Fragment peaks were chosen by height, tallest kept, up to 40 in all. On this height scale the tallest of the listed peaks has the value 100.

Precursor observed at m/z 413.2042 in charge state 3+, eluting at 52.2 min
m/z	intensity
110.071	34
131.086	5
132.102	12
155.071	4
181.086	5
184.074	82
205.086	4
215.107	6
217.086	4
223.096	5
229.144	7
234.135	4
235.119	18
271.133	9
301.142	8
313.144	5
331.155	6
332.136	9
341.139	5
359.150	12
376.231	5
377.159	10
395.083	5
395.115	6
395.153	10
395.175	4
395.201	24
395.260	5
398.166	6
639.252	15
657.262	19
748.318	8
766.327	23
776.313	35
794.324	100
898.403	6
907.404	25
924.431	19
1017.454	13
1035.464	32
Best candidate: HPDYGSHIQAL
Conf.: near certain
Modified residues: none
Explained intensity: 58%
Bond coverage: 6 of 10
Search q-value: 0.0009
From protein: Catalase (CAT, P04040)
Location: 486-496
Order not fixed by the main ion series: H1-P2, D3-S6
Fragment ions:
* 794.324 = b_7
* 776.313 = b_7-H2O
* 110.071 = Imm-H
* 1035.464 = b_9
* 907.404 = b_8
* 395.201 = internal-GSHI
* 766.327 = a_7
* 657.262 = b_6
* 235.119 = b_2
* 639.252 = b_6-H2O
* 1017.454 = b_9-H2O
* 132.102 = y_1
* 332.136 = b_3-H2O

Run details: The sample material stems from Homo sapiens. Frozen tumour tissue was homogenised and lysed in CHAPS. MHC I complexes were immunoprecipitated with W6/32, eluted with acid and peptides desalted on C18 stage tips. Runs used a nanoLC Aurora 25 cm C18 column with a 106 min gradient on an Orbitrap Ascend in DDA mode. Sample conditions: material: primary tumor tissue (rectum); clinical group: rectum adenocarcinoma; extract: HLA class I peptides (W6/32 immunoprecipitation). Protease digestion: not performed. Instrument for these spectra: Orbitrap Ascend.